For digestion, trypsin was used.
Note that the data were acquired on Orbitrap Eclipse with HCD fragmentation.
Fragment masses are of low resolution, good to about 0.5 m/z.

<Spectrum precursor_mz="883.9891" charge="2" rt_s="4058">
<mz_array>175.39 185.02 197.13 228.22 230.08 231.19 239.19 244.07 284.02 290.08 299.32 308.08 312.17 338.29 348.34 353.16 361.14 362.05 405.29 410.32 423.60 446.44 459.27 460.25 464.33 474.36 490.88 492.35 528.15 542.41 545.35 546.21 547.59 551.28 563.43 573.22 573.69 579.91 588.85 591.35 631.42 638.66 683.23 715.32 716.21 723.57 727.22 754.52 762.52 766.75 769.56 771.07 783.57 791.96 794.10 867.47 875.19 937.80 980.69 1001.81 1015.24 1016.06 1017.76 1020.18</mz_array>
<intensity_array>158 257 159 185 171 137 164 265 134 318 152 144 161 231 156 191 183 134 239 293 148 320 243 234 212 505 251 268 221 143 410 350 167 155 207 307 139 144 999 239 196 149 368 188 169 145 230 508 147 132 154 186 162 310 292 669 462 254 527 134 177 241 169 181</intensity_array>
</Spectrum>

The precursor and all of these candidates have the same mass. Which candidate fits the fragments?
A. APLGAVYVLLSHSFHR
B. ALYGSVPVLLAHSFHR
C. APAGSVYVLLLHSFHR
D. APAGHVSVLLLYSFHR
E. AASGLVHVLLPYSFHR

Best fit: B

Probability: 99%
Marked peaks:
185.02,b2
312.17,y2
348.34,b3
405.29,b4
459.27,y3
464.33,a5
474.36,b5-H2O
490.88,y8^2+
492.35,b5
563.43,a6
573.22,b6-H2O
588.85,y10^2+
591.35,b6
638.66,y11^2+
683.23,y5
754.52,y6
791.96,y14^2+
867.47,y7
875.19,precursor-H2O^2+
980.69,y8